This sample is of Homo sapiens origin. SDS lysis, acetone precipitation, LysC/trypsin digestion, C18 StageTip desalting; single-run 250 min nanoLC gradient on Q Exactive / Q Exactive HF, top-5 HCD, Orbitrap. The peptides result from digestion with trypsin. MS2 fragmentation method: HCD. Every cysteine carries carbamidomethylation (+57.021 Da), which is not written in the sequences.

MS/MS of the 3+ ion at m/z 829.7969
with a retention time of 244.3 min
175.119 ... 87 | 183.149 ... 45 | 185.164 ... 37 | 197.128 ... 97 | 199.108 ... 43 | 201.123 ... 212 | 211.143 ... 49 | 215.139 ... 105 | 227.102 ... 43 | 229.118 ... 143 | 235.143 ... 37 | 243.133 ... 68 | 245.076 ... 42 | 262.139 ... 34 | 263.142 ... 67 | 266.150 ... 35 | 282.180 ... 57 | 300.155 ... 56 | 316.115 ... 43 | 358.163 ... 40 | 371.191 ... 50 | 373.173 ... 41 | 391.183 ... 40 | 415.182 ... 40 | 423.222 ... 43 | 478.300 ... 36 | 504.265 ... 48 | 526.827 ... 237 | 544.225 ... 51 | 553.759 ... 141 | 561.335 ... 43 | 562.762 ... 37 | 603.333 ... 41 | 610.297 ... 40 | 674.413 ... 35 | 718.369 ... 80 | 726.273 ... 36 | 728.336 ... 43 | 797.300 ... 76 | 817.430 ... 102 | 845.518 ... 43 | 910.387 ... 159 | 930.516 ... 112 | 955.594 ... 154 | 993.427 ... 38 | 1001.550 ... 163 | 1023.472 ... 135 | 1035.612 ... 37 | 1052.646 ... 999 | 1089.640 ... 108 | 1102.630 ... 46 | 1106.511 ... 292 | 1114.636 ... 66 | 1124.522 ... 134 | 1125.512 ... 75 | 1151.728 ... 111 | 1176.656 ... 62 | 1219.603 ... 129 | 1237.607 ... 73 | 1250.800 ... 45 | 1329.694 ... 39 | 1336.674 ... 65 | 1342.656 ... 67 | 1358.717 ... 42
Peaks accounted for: 175.119 y1 +R, 561.335 y5, 674.413 y6 +L, 955.594 y9 +PAL, 478.300 y9²⁺, 1052.646 y10 +P, 526.827 y10²⁺, 726.273 b7, 797.300 b8 +A, 910.387 b9 +L, 1023.472 b10 +L, 1124.522 b11 +T, 562.762 b11²⁺, 1237.607 b12 +L, 1336.674 b13 +V, 718.369 b14²⁺ +V, 1035.612 y10-NH3, 1106.511 b11-H2O, 553.759 b11-H2O²⁺, 1219.603 b12-H2O, 610.297 b12-H2O²⁺, 197.128 int. VP, 201.123 int. LS, 215.139 int. LT, 245.076 int. ED, 266.150 int. PPA, 282.180 int. PAL, 316.115 int. EDA
Suggested sequence: SGEDAHEALLTLVVPPALLLSSVR (prob. 0.99)
Modifications: none | Formula: C111H187N29O35 | Intensity explained: 62% | Bond coverage: 12 of 23 | Source protein: Integrin alpha-3 (ITGA3, P26006) | Protein positions: 666-689 | Observed mass: 2486.369 Da | Order not fixed by the main ion series: S1-E7, P16-L18, L20-V23